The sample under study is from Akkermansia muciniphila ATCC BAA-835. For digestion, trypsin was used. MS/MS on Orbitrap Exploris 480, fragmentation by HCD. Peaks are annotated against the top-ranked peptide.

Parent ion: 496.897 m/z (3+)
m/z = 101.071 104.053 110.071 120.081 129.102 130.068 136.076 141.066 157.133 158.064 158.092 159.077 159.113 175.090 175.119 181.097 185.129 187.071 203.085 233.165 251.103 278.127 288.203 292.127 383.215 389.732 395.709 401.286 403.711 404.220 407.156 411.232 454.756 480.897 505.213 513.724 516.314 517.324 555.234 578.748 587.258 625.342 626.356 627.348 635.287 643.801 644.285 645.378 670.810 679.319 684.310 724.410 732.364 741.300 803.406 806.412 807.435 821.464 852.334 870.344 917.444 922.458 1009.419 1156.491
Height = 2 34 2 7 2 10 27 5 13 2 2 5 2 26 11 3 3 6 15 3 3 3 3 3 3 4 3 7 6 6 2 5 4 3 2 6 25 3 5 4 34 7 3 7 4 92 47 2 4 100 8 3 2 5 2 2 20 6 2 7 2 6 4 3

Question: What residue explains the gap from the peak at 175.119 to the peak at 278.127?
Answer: The peaks are 103.008 apart, matching cysteine (C) with residue mass 103.009.

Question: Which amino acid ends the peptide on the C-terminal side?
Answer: Arginine, symbol R.

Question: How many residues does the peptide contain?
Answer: It has 12 residues.

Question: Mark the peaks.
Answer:
175.12	y1 +R
278.13	y2 +C
555.23	y4 +NY
741.30	y6 +GE
870.34	y7 +E
513.72	y8++ +R
587.26	y9++ +F
643.80	y10++ +L
679.32	y11++ +A
203.09	b2 +MA
158.09	y1-NH3
852.33	y7-H2O
1009.42	y8-NH3
505.21	y8-NH3++
1156.49	y9-NH3
578.75	y9-NH3++
635.29	y10-NH3++
670.81	y11-NH3++
175.09	a2
157.13	AL-CO internal
159.08	EG-CO internal
185.13	AL internal
187.07	EG internal
407.16	ENY internal
104.05	Imm-M
120.08	Imm-F
136.08	Imm-Y

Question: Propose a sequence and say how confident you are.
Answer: MALFREGENYCR
Confidence: very strong, 99%

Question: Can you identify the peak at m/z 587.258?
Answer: m/z 587.258: y9++, the last 9 residues (FREGENYCR), charge 2+.

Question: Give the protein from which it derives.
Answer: Tetratricopeptide TPR_2 repeat protein (Amuc_0544, B2UP12), residues 116 to 127.